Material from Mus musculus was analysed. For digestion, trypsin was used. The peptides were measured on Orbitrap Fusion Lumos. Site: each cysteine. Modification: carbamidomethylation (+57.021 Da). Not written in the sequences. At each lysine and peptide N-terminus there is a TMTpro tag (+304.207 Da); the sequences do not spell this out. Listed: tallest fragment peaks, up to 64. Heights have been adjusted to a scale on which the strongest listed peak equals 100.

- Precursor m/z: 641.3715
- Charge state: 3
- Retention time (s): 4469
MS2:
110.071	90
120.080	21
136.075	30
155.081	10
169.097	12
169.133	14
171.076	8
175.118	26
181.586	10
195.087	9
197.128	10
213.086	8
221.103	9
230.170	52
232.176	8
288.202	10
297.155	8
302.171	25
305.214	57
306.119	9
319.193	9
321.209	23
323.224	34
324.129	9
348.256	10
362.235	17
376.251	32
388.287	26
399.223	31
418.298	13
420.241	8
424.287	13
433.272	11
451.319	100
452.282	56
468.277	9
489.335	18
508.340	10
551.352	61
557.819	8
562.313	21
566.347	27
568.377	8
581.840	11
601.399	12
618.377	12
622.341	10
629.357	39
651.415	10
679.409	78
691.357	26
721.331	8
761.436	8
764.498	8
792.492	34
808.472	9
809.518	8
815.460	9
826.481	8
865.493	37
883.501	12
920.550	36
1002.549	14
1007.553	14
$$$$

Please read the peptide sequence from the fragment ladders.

Converting the precursor at m/z 641.3715 (3+) to neutral mass gives 1921.093 Da.

y ladder, read from the C-terminal end, beginning with water plus a proton (19.018):
y1 451.319: +432.301 = K(+304.21)
y2 566.347: +115.028 = D
y4 808.472: +242.125 = a gap consistent with E + L/I
y5 865.493: +57.021 = G
y6 1002.549: +137.056 = H
Mass difference, last y ion to MH+: 919.55 = a gap, left open

Series: b; read from: N-terminus; start: a proton (1.007):
b1 452.282: +451.275 = F with the terminal +304.21
b2 551.352: +99.070 = V
b3 679.409: +128.057 = Q
b4 792.492: +113.083 = L/I
b5 920.550: +128.058 = Q

These steps get as far as FVQLQHG{242.125}DK, leaving the gaps open. I and L are not distinguished.

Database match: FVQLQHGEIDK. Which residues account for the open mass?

The gap of 242.125 is EI, calculated 242.127.
Peptide mass: 1921.092 Da (calculated).

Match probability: 99%
Fragment assignments:
* 451.319 = y1
* 566.347 = y2
* 808.472 = y4
* 865.493 = y5
* 1002.549 = y6
* 452.282 = b1
* 551.352 = b2
* 679.409 = b3
* 792.492 = b4
* 920.550 = b5
* 557.819 = b7++
* 622.341 = b8++
* 424.287 = a1
* 651.415 = a3
* 764.498 = a4
* 195.087 = int(HG)
* 306.119 = int(HGE-H2O)
* 324.129 = int(HGE)
* 110.071 = immonium H
* 120.080 = immonium F
* 305.214 = cleaved tag